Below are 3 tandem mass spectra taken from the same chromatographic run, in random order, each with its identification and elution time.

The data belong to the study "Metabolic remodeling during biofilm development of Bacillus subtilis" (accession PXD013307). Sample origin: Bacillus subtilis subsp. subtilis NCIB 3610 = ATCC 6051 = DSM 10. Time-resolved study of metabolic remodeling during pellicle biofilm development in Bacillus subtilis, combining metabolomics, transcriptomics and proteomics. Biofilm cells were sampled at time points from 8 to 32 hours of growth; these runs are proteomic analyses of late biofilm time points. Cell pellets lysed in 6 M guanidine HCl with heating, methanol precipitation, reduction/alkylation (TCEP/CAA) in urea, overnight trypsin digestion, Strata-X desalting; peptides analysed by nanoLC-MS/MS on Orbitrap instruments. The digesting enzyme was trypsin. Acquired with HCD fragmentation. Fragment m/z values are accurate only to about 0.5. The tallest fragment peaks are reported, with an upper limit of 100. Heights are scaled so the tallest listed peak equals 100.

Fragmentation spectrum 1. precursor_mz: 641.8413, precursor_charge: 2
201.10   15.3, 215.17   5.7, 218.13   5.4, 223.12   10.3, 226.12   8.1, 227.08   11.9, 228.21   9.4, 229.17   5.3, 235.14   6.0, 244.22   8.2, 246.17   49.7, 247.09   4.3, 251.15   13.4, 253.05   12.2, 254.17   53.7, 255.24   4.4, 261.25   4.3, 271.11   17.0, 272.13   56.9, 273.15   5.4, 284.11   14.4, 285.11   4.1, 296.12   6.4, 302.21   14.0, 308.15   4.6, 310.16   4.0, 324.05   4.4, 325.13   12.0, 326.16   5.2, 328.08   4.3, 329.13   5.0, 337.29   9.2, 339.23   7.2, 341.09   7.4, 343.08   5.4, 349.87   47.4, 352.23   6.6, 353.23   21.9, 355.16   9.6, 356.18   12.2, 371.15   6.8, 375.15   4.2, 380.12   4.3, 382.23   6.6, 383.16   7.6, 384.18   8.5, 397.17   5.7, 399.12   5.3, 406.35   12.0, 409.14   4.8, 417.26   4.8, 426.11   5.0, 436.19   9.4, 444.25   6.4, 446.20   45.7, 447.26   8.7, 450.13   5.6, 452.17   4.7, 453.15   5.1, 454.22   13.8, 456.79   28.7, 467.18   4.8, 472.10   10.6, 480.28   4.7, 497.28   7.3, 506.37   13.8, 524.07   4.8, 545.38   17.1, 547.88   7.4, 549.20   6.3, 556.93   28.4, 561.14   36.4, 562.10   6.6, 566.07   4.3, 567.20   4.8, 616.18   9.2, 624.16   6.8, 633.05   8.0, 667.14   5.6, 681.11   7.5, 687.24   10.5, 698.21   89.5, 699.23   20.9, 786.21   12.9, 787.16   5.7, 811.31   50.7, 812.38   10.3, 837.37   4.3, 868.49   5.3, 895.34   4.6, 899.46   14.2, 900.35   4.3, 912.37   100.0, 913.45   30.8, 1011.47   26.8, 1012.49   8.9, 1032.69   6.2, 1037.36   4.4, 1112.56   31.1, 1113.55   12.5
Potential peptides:
#1 GITVTIHDAEAR, secure
Fragment assignments: 246.17 y2, 375.15 y3, 446.20 y4, 561.14 y5, 698.21 y6, 349.87 y6++, 811.31 y7, 406.35 y7++, 912.37 y8, 456.79 y8++, 1011.47 y9, 506.37 y9++, 1112.56 y10, 556.93 y10++, 272.13 b3, 371.15 b4, 472.10 b5, 837.37 b8, 895.34 y8-NH3, 254.17 b3-H2O, 353.23 b4-H2O, 454.22 b5-H2O, 244.22 a3, 444.25 a5, 633.05 parent-H2O++, 447.26 y4 M+1, 562.10 y5 M+1, 699.23 y6 M+1, 812.38 y7 M+1, 913.45 y8 M+1, 1012.49 y9 M+1, 1113.55 y10 M+1
Retention time: 34.6 min

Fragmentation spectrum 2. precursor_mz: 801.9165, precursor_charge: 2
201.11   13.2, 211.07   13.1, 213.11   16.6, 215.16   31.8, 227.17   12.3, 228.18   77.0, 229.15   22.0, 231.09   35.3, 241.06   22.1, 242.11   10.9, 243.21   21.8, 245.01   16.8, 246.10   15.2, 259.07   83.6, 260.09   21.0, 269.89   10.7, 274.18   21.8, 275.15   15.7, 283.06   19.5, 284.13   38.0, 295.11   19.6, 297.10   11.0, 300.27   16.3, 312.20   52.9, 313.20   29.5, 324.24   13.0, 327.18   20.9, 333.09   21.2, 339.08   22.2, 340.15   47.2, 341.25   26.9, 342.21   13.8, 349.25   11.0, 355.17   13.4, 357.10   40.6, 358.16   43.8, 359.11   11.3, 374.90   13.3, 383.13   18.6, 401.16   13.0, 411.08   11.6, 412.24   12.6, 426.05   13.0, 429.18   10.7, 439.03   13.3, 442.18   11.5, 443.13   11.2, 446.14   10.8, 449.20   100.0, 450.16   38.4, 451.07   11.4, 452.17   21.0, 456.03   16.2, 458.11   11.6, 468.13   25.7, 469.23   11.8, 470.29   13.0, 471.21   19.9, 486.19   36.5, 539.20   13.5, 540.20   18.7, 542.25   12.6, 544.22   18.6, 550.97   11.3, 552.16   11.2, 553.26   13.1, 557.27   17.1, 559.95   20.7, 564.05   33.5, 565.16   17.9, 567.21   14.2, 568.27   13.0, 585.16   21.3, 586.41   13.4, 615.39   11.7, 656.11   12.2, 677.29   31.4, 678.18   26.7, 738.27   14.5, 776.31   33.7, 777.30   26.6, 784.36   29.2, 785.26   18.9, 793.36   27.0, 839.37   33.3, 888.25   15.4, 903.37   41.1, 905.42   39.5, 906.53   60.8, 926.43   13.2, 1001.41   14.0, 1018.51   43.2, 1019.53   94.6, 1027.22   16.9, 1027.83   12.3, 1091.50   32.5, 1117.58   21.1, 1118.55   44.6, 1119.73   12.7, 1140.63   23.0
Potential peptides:
#1 EEVQVLEVIDHHR, secure
Fragment assignments: 312.20 y2, 449.20 y3, 677.29 y5, 776.31 y6, 905.42 y7, 1018.51 y8, 1117.58 y9, 259.07 b2, 358.16 b3, 486.19 b4, 585.16 b5, 926.43 b8, 295.11 y2-NH3, 241.06 b2-H2O, 340.15 b3-H2O, 468.13 b4-H2O, 567.21 b5-H2O, 231.09 a2, 557.27 a5, 359.11 b3 M+1, 450.16 y3 M+1
Retention time: 45.6 min

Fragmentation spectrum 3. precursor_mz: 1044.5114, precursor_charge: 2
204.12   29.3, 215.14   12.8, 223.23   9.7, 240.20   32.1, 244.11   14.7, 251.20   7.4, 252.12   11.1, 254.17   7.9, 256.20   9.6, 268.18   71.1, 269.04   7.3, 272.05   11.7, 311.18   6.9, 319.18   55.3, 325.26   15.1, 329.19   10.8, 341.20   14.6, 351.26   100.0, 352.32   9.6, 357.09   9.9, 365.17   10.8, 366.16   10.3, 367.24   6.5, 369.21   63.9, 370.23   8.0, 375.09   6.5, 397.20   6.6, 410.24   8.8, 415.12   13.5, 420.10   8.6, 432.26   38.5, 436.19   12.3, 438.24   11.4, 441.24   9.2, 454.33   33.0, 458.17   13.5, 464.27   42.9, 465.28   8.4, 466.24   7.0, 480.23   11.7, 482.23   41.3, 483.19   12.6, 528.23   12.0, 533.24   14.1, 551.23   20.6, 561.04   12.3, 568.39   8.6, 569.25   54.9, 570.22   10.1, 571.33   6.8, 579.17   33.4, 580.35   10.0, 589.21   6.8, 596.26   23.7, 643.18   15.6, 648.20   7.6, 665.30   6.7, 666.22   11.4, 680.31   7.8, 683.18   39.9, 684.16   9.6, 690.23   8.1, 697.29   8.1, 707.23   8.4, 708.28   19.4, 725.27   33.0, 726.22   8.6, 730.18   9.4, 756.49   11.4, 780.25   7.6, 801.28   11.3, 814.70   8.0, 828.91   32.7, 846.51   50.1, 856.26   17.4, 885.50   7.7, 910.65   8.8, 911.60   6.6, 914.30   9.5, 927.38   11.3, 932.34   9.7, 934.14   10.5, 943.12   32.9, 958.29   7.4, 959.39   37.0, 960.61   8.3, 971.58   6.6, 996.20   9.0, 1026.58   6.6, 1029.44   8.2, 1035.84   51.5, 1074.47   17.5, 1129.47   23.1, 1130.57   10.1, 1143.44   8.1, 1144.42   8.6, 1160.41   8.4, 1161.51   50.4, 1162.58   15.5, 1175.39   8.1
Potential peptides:
#1 PGITLNEMASDIYNHIDGK, secure
Fragment assignments: 204.12 y2, 319.18 y3, 432.26 y4, 569.25 y5, 683.18 y6, 846.51 y7, 959.39 y8, 1074.47 y9, 1161.51 y10, 268.18 b3, 369.21 b4, 482.23 b5, 596.26 b6, 725.27 b7, 856.26 b8, 927.38 b9, 1129.47 b11, 828.91 b15++, 885.50 b16++, 943.12 b17++, 971.58 b18++, 551.23 y5-H2O, 665.30 y6-H2O, 464.27 b5-H2O, 707.23 b7-H2O, 708.28 b7-NH3, 240.20 a3, 341.20 a4, 568.39 a6, 697.29 a7, 1035.84 parent-H2O++, 370.23 b4 M+1, 465.28 b5-H2O M+1, 483.19 b5 M+1, 570.22 y5 M+1, 684.16 y6 M+1, 726.22 b7 M+1, 1130.57 b11 M+1, 1162.58 y10 M+1
Retention time: 64.8 min